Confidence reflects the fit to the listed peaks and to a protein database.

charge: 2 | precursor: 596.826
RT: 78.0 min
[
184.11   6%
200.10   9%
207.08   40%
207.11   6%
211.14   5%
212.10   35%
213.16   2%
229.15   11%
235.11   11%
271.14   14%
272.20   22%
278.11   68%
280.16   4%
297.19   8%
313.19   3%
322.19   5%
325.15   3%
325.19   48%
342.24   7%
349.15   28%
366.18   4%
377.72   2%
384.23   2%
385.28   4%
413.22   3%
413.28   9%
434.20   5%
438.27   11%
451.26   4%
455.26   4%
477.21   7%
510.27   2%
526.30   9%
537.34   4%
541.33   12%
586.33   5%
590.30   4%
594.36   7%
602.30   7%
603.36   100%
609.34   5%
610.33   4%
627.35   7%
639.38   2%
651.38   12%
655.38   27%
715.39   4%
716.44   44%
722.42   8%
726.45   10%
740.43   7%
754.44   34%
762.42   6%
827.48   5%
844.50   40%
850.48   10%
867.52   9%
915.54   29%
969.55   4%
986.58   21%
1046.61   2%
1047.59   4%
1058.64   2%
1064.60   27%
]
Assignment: (carb)-YAAQLPALFR (secure)
Mods: carbamylation on the N-terminus
Monoisotopic mass: 1191.6400 Da
Matched intensity: 50%
Bond coverage: 6 of 9
From protein: Proline-, glutamic acid- and leucine-rich protein 1 (PELP1, Q8IZL8)
Residues: 161-170
Species: Homo sapiens
Observed mass: 1191.637 Da
Annotated peaks: AQ internal 200.10, b1 207.08, LP internal 211.14, AAQ internal 271.14, b2 278.11, AQL internal 313.19, y2 322.19, b3 349.15, AAQL internal 384.23, b4 477.21, y5-NH3 586.33, b5 590.30, y5 603.36, y6 716.44, y7-NH3 827.48, y7 844.50, y8 915.54, y9-NH3 969.55, y9 986.58

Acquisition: Sampled organism(s): Homo sapiens. Conditions of this sample: strain: BT-474; material: cultured breast cancer cells; extract: full proteome, hydrophilic strong anion exchange fractionation; fraction: 3. Protein digestion was performed with trypsin. Peptides were fragmented with HCD.